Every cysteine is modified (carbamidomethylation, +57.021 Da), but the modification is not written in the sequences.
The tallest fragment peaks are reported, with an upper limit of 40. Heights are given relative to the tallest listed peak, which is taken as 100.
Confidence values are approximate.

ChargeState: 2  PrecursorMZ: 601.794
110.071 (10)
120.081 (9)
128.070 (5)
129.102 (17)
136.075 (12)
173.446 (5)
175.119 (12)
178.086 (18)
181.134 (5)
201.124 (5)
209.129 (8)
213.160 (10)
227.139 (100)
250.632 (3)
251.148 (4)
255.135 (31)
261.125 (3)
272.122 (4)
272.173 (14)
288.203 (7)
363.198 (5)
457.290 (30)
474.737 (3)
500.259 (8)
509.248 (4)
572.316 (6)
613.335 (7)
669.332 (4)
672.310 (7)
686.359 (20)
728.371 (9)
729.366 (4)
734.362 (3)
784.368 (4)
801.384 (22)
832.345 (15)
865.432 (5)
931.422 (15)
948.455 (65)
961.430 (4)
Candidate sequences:
  [+26.0157]-EVFDNDGKPR (prob. 0.85)
  another sequence or form (prob. 0.15)
Mods: an acetaldehyde adduct on the N-terminus; Calculated monoisotopic mass: 1201.5728 Da; Intensity explained: 65%; Bonds covered: 7 of 9; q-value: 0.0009; From protein: Protein phosphatase 3 catalytic subunit alpha (Ppp3ca, P63328); Residues: 33-42; Species: Mus musculus; Precursor neutral mass: 1201.573 Da
Annotated peaks: 120.08 = Imm-F; 128.07 = a1+; 175.12 = y1+; 227.14 = a2+; 255.14 = b2+; 272.17 = y2+; 457.29 = y4+; 474.74 = y8++; 572.32 = y5+; 669.33 = y6-NH3+; 686.36 = y6+; 784.37 = y7-NH3+; 801.38 = y7+; 931.42 = b8+; 948.46 = y8+

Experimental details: Sampled organism(s): Mus musculus. Proteins were digested with trypsin. Instrument: Orbitrap Fusion, HCD.